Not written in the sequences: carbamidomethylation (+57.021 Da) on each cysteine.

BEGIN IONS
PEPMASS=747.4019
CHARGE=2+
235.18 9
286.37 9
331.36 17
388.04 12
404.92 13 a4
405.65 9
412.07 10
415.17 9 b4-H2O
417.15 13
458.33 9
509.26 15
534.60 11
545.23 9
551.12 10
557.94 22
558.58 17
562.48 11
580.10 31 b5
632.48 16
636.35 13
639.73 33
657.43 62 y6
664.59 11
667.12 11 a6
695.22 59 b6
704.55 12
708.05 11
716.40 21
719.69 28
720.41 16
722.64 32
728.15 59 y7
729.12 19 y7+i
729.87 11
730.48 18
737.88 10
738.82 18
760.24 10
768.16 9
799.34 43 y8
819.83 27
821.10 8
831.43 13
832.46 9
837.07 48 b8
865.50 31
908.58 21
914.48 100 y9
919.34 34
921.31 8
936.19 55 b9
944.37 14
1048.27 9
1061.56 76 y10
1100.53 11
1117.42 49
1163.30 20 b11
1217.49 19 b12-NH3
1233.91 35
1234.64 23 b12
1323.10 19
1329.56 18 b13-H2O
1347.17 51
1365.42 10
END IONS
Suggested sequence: VADFFDAAVNLALK (99%)
Theoretical neutral mass: 1492.7926 Da | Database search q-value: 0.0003 | Residues whose order the peaks leave open: V1-F4, N10-L11, L13-K14

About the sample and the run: The biological material was derived from Oryza sativa. Sample conditions: material: undifferentiated cultured cells; extract: tryptic digest; fraction: IEF fraction 1. Protease for the digest: trypsin. Data were collected on LTQ Orbitrap. MS2 resolution: low (0.5 m/z tolerance).